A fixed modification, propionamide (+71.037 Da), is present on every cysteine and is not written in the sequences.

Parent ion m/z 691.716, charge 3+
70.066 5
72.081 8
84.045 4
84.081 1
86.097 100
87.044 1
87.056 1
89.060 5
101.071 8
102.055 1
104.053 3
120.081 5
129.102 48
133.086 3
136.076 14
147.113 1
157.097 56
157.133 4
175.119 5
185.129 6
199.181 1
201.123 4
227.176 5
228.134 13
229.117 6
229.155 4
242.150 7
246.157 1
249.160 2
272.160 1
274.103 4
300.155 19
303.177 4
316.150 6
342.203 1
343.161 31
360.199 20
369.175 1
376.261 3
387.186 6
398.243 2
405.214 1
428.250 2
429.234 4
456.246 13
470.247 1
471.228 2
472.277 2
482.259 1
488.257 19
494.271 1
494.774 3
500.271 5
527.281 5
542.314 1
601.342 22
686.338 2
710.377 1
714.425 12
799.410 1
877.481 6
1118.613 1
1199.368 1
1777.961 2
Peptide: [Carbamyl]-LADLASDLLLQYLLQGGAR, strong
Mods: carbamylation on the N-terminus; Calculated mass: 2072.1266 Da; Matched intensity: 87%; Backbone bonds with an ion: 13 of 18; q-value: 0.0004; From protein: Neurosecretory protein VGF (VGF, O15240); Precursor neutral mass: 2072.126 Da
Peak assignments:
ion	m/z
Imm-Q-NH3	84.045
Imm-L/I	86.097
Imm-Q	101.071
a1	129.102
Imm-Y	136.076
b1	157.097
int(LA-CO)	157.133
y1	175.119
int(LA)	185.129
int(LL-CO)	199.181
int(DL-CO)	201.123
int(LL)	227.176
b2	228.134
int(DL)	229.117
int(LQ)	242.150
y2	246.157
int(LAS)	272.160
int(ASD)	274.103
int(ADL)	300.155
y3	303.177
int(SDL)	316.150
int(DLL)	342.203
b3	343.161
y4	360.199
int(DLAS)	387.186
int(LQY)	405.214
a4	428.250
int(SDLL)	429.234
b4	456.246
y5-NH3	471.228
y5	488.257
b5	527.281
y6	601.342
y7	714.425
y8	877.481

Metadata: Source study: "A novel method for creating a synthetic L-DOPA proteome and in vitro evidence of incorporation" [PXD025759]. The sample was taken from Homo sapiens. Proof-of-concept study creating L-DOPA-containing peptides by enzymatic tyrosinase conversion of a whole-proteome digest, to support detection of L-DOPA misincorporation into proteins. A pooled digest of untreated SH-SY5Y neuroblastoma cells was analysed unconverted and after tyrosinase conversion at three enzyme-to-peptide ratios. Protease for the digest: trypsin. For these measurements the instrument was Q Exactive.